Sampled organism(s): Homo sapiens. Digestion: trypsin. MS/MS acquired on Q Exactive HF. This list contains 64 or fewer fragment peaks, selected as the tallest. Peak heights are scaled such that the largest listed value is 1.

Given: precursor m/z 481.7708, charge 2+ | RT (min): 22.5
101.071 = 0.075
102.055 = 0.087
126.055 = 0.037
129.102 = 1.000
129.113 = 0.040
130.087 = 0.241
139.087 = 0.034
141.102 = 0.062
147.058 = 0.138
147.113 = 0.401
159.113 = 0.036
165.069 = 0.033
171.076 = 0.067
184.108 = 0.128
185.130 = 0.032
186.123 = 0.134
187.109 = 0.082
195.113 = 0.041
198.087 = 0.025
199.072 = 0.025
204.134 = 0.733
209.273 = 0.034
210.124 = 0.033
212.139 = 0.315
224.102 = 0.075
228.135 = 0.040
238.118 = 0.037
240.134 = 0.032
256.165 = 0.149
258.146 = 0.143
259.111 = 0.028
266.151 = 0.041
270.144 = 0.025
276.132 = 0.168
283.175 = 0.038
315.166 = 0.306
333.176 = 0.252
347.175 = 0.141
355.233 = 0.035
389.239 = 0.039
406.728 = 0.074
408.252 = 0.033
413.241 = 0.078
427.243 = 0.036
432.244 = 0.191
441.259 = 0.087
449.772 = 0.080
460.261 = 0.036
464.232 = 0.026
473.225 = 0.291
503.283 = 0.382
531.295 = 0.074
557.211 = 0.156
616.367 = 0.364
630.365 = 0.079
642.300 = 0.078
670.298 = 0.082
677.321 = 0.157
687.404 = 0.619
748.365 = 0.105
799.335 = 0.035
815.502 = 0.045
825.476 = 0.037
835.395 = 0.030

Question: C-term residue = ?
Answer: Lysine (K)

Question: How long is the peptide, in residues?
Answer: It contains 9 residues.

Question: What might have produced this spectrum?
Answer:
#1 M(ox)KALAVEGK [very high, 99%]

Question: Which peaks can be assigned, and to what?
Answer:
* 102.055 = Imm-E
* 129.102 = y1-H2O+
* 130.087 = y1-NH3+
* 147.113 = y1+
* 185.130 = int. AL
* 186.123 = y2-H2O+
* 187.109 = y2-NH3+
* 204.134 = y2+
* 212.139 = b2-CH4SO+
* 256.165 = int. ALA
* 259.111 = b2-NH3+
* 266.151 = b5++
* 283.175 = b3-CH4SO+
* 315.166 = y3-H2O+
* 333.176 = y3+
* 347.175 = b3+
* 355.233 = int. ALAV
* 408.252 = y8++
* 413.241 = int. LAVE
* 432.244 = y4+
* 449.772 = prec-CH4SO++
* 460.261 = b4+
* 503.283 = y5+
* 531.295 = b5+
* 616.367 = y6+
* 630.365 = b6+
* 687.404 = y7+
* 815.502 = y8+

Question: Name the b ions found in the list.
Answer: b3, b4, b5 and b6.

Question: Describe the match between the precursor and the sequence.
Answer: Calculated m/z 481.7706 implies an error of +0.4 ppm.

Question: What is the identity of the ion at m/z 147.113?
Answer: m/z 147.113: y1+, the last residue (K), charge 1+.

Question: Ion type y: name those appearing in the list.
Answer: y1, y2, y3, y4, y5, y6, y7 and y8.